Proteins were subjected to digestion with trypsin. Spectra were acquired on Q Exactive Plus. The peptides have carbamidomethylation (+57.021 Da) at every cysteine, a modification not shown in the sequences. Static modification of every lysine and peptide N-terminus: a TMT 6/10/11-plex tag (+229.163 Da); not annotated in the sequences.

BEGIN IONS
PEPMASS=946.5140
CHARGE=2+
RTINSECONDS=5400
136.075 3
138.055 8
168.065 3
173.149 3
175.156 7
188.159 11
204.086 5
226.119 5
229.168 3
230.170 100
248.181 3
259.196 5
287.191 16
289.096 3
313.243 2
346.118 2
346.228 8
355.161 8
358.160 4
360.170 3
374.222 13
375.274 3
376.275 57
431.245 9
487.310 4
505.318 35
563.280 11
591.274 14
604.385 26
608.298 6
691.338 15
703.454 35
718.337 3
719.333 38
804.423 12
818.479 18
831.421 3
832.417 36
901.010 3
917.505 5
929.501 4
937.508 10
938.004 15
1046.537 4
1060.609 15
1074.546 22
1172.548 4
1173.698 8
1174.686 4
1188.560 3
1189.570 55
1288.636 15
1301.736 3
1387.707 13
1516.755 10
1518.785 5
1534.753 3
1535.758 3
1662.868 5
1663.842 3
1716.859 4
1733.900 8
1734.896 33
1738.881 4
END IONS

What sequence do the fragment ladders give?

With a charge of 2+, the precursor at m/z 946.5140 amounts to 1891.013 Da as a neutral molecule.

The y series goes from the C-terminus, and its starting value is water plus a proton (19.018):
y1 376.275: +357.257 = K(+229.16)
y2 505.318: +129.043 = E
y3 604.385: +99.067 = V
y4 703.454: +99.069 = V
y5 818.479: +115.025 = D
y7 1060.609: +242.130 = a gap that fits E + L/I (order open)
y8 1173.698: +113.089 = L/I
Remainder from the last y ion to MH+: 718.32 = an unresolved gap

b ions in order from the N-terminus, measured from a proton (1.007):
b1 287.191: +286.184 = G with the terminal +229.16
b2 374.222: +87.031 = S
b3 431.245: +57.023 = G
b4 591.274: +160.029 = C(+57.02)
b5 719.333: +128.059 = Q
b6 832.417: +113.084 = L/I
b8 1074.546: +242.129 = a gap that fits E + L/I (order open)
b9 1189.570: +115.024 = D
b10 1288.636: +99.066 = V
b11 1387.707: +99.071 = V
b12 1516.755: +129.048 = E
Beyond the last b ion, up to the whole peptide (MH+, less water): 357.26 = K(+229.16)

Reading, N- to C-terminus: GSGCQL[242.129]DVVEK (unresolved stretches are given as masses). L stands for leucine or isoleucine, which have the same mass.

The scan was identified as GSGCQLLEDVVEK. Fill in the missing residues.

LE weighs 242.127, for the gap of 242.129.
The peptide's calculated mass is 1891.013 Da.

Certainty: almost certain
Annotation:
230.170: tag ion
259.196: a1
287.191: b1
289.096: int CQ
346.118: int GCQ
346.228: a2
358.160: int LED
374.222: b2
376.275: y1
431.245: b3
487.310: y2-H2O
505.318: y2
563.280: a4
591.274: b4
604.385: y3
691.338: a5
703.454: y4
719.333: b5
804.423: a6
818.479: y5
832.417: b6
937.508: precursor-H2O++
938.004: precursor-NH3++
1060.609: y7
1074.546: b8
1172.548: b9-NH3
1173.698: y8
1189.570: b9
1288.636: b10
1387.707: b11
1516.755: b12